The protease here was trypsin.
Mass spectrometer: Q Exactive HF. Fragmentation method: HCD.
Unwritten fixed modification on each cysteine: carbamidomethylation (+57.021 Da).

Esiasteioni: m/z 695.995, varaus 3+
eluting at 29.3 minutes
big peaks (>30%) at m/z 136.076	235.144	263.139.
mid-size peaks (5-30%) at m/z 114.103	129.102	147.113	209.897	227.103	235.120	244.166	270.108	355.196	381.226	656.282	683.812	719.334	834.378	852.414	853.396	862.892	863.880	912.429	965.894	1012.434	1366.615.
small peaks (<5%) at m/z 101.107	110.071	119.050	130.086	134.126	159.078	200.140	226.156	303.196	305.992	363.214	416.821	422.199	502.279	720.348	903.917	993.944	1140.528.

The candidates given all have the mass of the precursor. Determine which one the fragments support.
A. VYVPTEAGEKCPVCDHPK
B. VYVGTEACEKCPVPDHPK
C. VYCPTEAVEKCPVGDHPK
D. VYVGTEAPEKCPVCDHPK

D fits best.

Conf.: very high, 99%
Marked peaks: immonium K 101.11, immonium H 110.07, y1-H2O 129.10, y1-NH3 130.09, immonium Y 136.08, y1 147.11, internal GT 159.08, y2-H2O 226.16, internal PE 227.10, internal HP 235.12, a2 235.14, y2 244.17, b2 263.14, internal PEK 355.20, y3-H2O 363.21, y3 381.23, y5 656.28, y11^2+ 683.81, y12^2+ 719.33, b7 720.35, y14^2+ 834.38, y7 852.41, b15^2+ 853.40, y15^2+ 862.89, y16-NH3^2+ 903.92, y16^2+ 912.43, y17^2+ 993.94, y8 1012.43, y9 1140.53, y11 1366.62